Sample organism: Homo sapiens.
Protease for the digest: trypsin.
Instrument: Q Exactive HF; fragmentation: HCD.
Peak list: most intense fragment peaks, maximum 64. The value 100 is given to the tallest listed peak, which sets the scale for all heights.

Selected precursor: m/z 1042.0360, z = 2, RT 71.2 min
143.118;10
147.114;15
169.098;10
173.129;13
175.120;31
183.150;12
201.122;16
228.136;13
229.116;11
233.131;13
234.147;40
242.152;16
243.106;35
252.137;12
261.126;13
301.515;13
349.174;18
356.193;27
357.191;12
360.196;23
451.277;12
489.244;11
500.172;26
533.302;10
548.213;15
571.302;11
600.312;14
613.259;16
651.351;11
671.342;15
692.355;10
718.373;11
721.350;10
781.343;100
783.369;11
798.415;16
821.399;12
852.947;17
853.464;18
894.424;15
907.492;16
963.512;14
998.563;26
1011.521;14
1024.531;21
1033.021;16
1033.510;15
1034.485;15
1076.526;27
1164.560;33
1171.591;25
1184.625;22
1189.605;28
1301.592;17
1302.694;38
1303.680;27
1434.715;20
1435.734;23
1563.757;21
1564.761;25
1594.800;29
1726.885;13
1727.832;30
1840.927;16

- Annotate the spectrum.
  y1	147.114
y2	234.147
y3	349.174
y4	500.172
y5	613.259
y7	781.343
y8	894.424
b2	229.116
b9	1076.526
b10	1189.605
b11	1302.694
y12-NH3	1301.592
b10-H2O	1171.591
a2	201.122
precursor-H2O 2+	1033.021
precursor-NH3 2+	1033.510

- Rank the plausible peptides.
  LDYFLLSHSLLPALC[Trioxidation]DSK - 90%

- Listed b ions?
  b2, b9, b10 and b11.

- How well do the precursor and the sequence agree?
  The mass error is +11.1 ppm, as the calculated m/z is 1042.0244.

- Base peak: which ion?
  m/z 781.343 represents y7, namely the last 7 residues (PALCDSK), charge 1+.

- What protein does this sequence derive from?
  DNA repair nuclease/redox regulator APEX1 (APEX1, P27695), residues 282 to 299.